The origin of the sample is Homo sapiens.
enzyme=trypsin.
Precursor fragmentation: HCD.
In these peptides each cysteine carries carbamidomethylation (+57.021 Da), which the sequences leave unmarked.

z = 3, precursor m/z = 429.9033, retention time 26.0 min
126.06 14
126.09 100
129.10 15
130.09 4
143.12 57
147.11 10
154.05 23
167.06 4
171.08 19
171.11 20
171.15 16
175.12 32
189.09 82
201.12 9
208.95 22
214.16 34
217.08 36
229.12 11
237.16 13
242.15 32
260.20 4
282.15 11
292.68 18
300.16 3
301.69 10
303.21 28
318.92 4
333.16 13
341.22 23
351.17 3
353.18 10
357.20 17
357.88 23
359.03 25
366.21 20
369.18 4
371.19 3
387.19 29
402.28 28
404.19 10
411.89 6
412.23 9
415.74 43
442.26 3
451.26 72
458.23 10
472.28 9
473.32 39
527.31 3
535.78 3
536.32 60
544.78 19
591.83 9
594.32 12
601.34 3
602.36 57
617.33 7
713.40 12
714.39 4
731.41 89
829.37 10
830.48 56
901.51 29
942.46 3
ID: SEK(+42.01)AVEEAVKR
Est. probability: 70%
Other possibilities: (+42.01)-SEKAVEEAVKR (prob. 30%)
Same sequence; the site is what is uncertain.
Protein match: Coiled-coil domain-containing protein 91 (CCDC91, Q7Z6B0)
Residues: 381-391
Taxon: Homo sapiens
Precursor neutral mass: 1286.688 Da
Assignments under the best match:
126.06 14 unknown
126.09 100 K(ac)-NH3 immonium
129.10 15 unknown
130.09 4 unknown
143.12 57 K(ac) immonium
147.11 10 unknown
154.05 23 unknown
167.06 4 unknown
171.08 19 unknown
171.11 20 int AV
171.15 16 unknown
175.12 32 y1+
189.09 82 a2+
201.12 9 int VE-CO
208.95 22 unknown
214.16 34 int K(+42.01)A-CO
217.08 36 b2+
229.12 11 int VE
237.16 13 y4++
242.15 32 int K(+42.01)A
260.20 4 unknown
282.15 11 int EK(+42.01)-H2O
292.68 18 y5-H2O++
300.16 3 int EK(+42.01)
301.69 10 y5++
303.21 28 y2+
318.92 4 unknown
333.16 13 unknown
341.22 23 int K(+42.01)AV
351.17 3 unknown
353.18 10 int EK(+42.01)A-H2O
357.20 17 y6-H2O++
357.88 23 y9+++
359.03 25 unknown
366.21 20 y6++
369.18 4 b3-H2O+
371.19 3 int EK(+42.01)A
387.19 29 b3+
402.28 28 y3+
404.19 10 unknown
411.89 6 unknown
412.23 9 unknown
415.74 43 y7++
442.26 3 y8-H2O++
451.26 72 y8++
458.23 10 b4+
472.28 9 unknown
473.32 39 y4+
527.31 3 y9-H2O++
535.78 3 unknown
536.32 60 y9++
544.78 19 unknown
591.83 9 y10-H2O++
594.32 12 unknown
601.34 3 unknown
602.36 57 y5+
617.33 7 unknown
713.40 12 y6-H2O+
714.39 4 unknown
731.41 89 y6+
829.37 10 unknown
830.48 56 y7+
901.51 29 y8+
942.46 3 unknown